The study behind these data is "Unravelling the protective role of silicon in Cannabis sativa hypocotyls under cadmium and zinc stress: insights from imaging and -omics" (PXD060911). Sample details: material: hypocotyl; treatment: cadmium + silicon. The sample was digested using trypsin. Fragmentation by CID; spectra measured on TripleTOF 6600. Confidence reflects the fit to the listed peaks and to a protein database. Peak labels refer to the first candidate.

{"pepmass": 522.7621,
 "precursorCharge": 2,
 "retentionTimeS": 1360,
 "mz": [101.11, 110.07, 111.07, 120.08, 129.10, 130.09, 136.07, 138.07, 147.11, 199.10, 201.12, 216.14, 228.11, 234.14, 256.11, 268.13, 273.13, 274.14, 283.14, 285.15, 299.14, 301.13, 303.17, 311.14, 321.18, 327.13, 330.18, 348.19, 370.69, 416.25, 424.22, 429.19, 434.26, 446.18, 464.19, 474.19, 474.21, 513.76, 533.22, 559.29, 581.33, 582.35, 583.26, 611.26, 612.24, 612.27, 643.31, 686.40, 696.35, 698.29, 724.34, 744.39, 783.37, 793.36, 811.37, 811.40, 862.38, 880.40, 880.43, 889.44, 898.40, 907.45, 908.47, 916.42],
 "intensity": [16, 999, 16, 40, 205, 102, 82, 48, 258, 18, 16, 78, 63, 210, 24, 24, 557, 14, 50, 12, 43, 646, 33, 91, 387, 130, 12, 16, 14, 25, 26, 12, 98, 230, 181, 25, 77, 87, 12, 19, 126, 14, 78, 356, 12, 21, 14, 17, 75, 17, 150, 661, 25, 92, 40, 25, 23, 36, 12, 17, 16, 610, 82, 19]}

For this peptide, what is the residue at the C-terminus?
Lysine [K].

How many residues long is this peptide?
8 residues long.

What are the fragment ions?
147.11 y1, 234.14 y2, 321.18 y3, 434.26 y4, 581.33 y5, 744.39 y6, 907.45 y7, 301.13 b2, 464.19 b3, 611.26 b4, 724.34 b5, 811.37 b6, 898.40 b7, 129.10 y1-H2O, 130.09 y1-NH3, 216.14 y2-H2O, 303.17 y3-H2O, 416.25 y4-H2O, 889.44 y7-H2O, 446.18 b3-H2O, 793.36 b6-H2O, 880.40 b7-H2O, 273.13 a2, 583.26 a4, 696.35 a5, 513.76 prec-H2O²⁺, 201.12 internal-IS, 283.14 internal-YF-CO, 299.14 internal-YY-CO, 311.14 internal-YF, 327.13 internal-YY, 330.18 internal-FIS-H2O, 348.19 internal-FIS, 101.11 immonium K, 110.07 immonium H, 120.08 immonium F, 136.07 immonium Y

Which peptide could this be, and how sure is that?
HYYFISSK (0.99)

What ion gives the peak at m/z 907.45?
That's y7 at m/z 907.45, in other words the last 7 residues (YYFISSK), charge 1+.

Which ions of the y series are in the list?
y1, y2, y3, y4, y5, y6 and y7.